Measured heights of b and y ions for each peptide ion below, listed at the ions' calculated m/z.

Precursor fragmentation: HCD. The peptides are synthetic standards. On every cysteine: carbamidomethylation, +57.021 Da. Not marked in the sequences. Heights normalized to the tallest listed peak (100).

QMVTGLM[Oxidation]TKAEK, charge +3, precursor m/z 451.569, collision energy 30
147.113 32.1 "y1"
260.106 9.8 "b2"
276.155 6.1 "y2"
347.193 17.6 "y3"
359.175 2.2 "b3"
362.189 15.5 "y6 2+"
418.731 13.2 "y7 2+"
447.242 55.5 "y8 2+"
475.287 10.5 "y4"
497.766 100.0 "y9 2+"
547.300 21.4 "y10 2+"
576.335 28.8 "y5"
603.797 3.2 "b11 2+"
723.371 27.8 "y6"
836.455 6.1 "y7"
893.476 18.1 "y8"
994.524 7.5 "y9"

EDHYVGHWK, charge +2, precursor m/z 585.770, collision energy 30
147.113 27.0 "y1"
333.192 59.9 "y2"
382.136 49.0 "b3"
395.206 1.9 "y6 2+"
419.678 9.8 "b7 2+"
463.735 100.0 "y7 2+"
470.251 11.7 "y3"
512.717 18.8 "b8 2+"
521.249 23.3 "y8 2+"
527.273 43.0 "y4"
545.199 28.7 "b4"
626.341 47.0 "y5"
644.267 15.1 "b5"
701.289 12.0 "b6"
789.404 71.5 "y6"
838.348 37.1 "b7"
926.463 8.7 "y7"
1024.427 11.1 "b8"

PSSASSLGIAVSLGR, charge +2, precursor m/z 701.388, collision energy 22
175.119 3.5 "y1"
185.092 16.7 "b2"
232.140 12.0 "y2"
272.124 7.0 "b3"
343.161 18.6 "b4"
345.224 7.6 "y3"
430.193 15.9 "b5"
432.257 36.0 "y4"
517.225 7.5 "b6"
531.325 19.2 "y5"
602.362 53.9 "y6"
609.346 3.0 "y13 2+"
630.309 33.2 "b7"
652.862 2.3 "y14 2+"
687.331 10.2 "b8"
715.446 23.6 "y7"
772.468 100.0 "y8"
800.415 29.0 "b9"
871.452 14.4 "b10"
885.552 28.1 "y9"
970.520 20.2 "b11"
972.584 29.0 "y10"
1059.616 32.4 "y11"
1130.653 12.1 "y12"
1217.685 18.1 "y13"
1227.658 2.9 "b14"
1304.717 9.9 "y14"

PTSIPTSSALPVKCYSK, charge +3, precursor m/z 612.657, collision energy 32
147.113 3.8 "y1"
199.108 22.4 "b2"
234.145 5.9 "y2"
286.140 20.7 "b3"
343.171 0.4 "y5 2+"
392.705 0.4 "y6 2+"
397.208 3.8 "y3"
399.224 8.4 "b4"
441.231 24.2 "y7 2+"
496.277 0.4 "b5"
497.773 3.0 "y8 2+"
533.292 0.4 "y9 2+"
557.239 8.2 "y4"
576.808 1.5 "y10 2+"
597.324 1.6 "b6"
620.324 7.8 "y11 2+"
670.848 7.1 "y12 2+"
684.356 1.0 "b7"
685.334 14.6 "y5"
719.374 100.0 "y13 2+"
720.382 19.4 "b14 2+"
771.388 2.3 "b8"
775.916 7.2 "y14 2+"
784.402 5.6 "y6"
819.432 8.7 "y15 2+"
842.425 6.0 "b9"
869.956 6.8 "y16 2+"
881.455 83.1 "y7"
955.509 1.1 "b10"
994.539 11.2 "y8"
1065.576 4.9 "y9"
1152.608 4.7 "y10"
1239.640 7.0 "y11"
1340.688 3.4 "y12"
1437.741 5.4 "y13"
1439.756 1.1 "b14"

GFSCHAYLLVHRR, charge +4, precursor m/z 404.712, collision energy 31
175.119 19.2 "y1"
205.097 8.0 "b2"
234.643 3.0 "y3 2+"
284.177 3.0 "y4 2+"
331.220 1.9 "y2"
340.719 4.9 "y5 2+"
388.896 64.6 "y9 3+"
397.261 10.4 "y6 2+"
442.240 22.1 "y10 3+"
468.279 4.6 "y3"
471.251 59.2 "y11 3+"
478.793 38.1 "y7 2+"
514.312 86.1 "y8 2+"
520.273 0.9 "y12 3+"
567.347 3.1 "y4"
582.841 100.0 "y9 2+"
662.856 6.8 "y10 2+"
680.431 1.6 "y5"
706.372 1.0 "y11 2+"
793.516 0.9 "y6"
956.579 0.8 "y7"

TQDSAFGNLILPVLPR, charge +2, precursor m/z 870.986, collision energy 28
175.119 11.0 "y1"
230.114 16.9 "b2"
272.172 17.0 "y2"
345.140 8.9 "b3"
385.256 17.3 "y3"
581.377 100.0 "y5"
694.461 38.9 "y6"
807.545 35.6 "y7"
1091.693 31.4 "y10"
1160.595 8.6 "b11"
1238.762 28.1 "y11"
1511.858 12.0 "y14"

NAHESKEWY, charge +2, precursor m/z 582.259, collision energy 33
182.081 31.9 "y1"
186.087 10.1 "b2"
323.146 40.9 "b3"
334.162 1.5 "b6 2+"
368.160 23.5 "y2"
398.683 7.5 "b7 2+"
452.189 30.6 "b4"
489.719 100.0 "y7 2+"
491.723 25.8 "b8 2+"
497.203 1.6 "y3"
525.238 16.6 "y8 2+"
539.221 17.4 "b5"
625.298 6.7 "y4"
667.316 17.3 "b6"
712.330 17.3 "y5"
796.358 29.4 "b7"
841.373 22.9 "y6"
978.432 17.5 "y7"
982.438 4.4 "b8"

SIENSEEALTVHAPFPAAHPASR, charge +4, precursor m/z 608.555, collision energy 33
175.119 36.0 "y1"
201.123 87.8 "b2"
284.154 16.2 "y5 2+"
403.717 78.1 "y8 2+"
420.220 16.0 "y12 3+"
430.241 100.0 "y4"
477.251 24.8 "y9 2+"
524.620 14.0 "y15 3+"
525.778 19.1 "y10 2+"
561.296 24.8 "y11 2+"
567.300 28.0 "y5"
591.313 25.3 "y17 3+"
629.826 50.5 "y12 2+"
634.327 22.6 "y18 3+"
638.337 19.9 "y6"
663.338 37.9 "y19 3+"
679.360 19.1 "y13 2+"
701.352 20.0 "y20 3+"
709.374 37.0 "y7"
729.884 28.6 "y14 2+"
786.426 23.2 "y15 2+"
806.427 78.7 "y8"
821.944 28.2 "y16 2+"
886.466 40.9 "y17 2+"
953.495 14.8 "y9"
994.503 20.0 "y19 2+"
1050.548 60.2 "y10"
1051.524 53.8 "y20 2+"
1121.585 19.6 "y11"

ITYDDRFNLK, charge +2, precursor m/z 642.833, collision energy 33
147.113 100.0 "y1"
215.139 19.1 "b2"
260.197 14.3 "y2"
374.240 2.2 "y3"
396.722 6.0 "y6 2+"
456.217 3.1 "b7 2+"
521.308 3.9 "y4"
535.767 14.9 "y8 2+"
586.291 33.0 "y9 2+"
677.409 12.6 "y5"
764.357 3.5 "b6"
792.436 22.9 "y6"
907.463 26.7 "y7"
1025.469 21.2 "b8"
1070.526 44.5 "y8"
1171.574 28.7 "y9"

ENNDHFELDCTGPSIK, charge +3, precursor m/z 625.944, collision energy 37
147.113 24.5 "y1"
222.644 3.6 "y4 2+"
260.197 25.3 "y2"
347.229 12.6 "y3"
381.694 2.4 "y7 2+"
444.282 55.4 "y4"
501.303 100.0 "y5"
602.351 69.5 "y6"
610.222 16.7 "b5"
702.335 3.0 "y12 2+"
757.290 18.7 "b6"
762.381 50.7 "y7"
877.408 40.5 "y8"
886.333 17.1 "b7"
990.492 13.0 "y9"
1114.444 10.4 "b9"
1119.535 9.3 "y10"
1266.604 4.7 "y11"

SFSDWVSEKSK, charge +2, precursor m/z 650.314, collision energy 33
147.113 6.3 "y1"
234.145 21.1 "y2"
235.108 73.9 "b2"
322.140 13.9 "b3"
362.240 26.9 "y3"
432.235 9.6 "y7 2+"
437.167 18.0 "b4"
489.748 6.3 "y8 2+"
491.282 13.3 "y4"
533.264 32.7 "y9 2+"
578.314 85.7 "y5"
606.798 12.3 "y10 2+"
623.246 9.6 "b5"
677.383 64.4 "y6"
722.314 3.7 "b6"
809.346 0.5 "b7"
863.462 54.4 "y7"
978.489 35.4 "y8"
1065.521 100.0 "y9"
1153.516 2.0 "b10"
1212.589 0.8 "y10"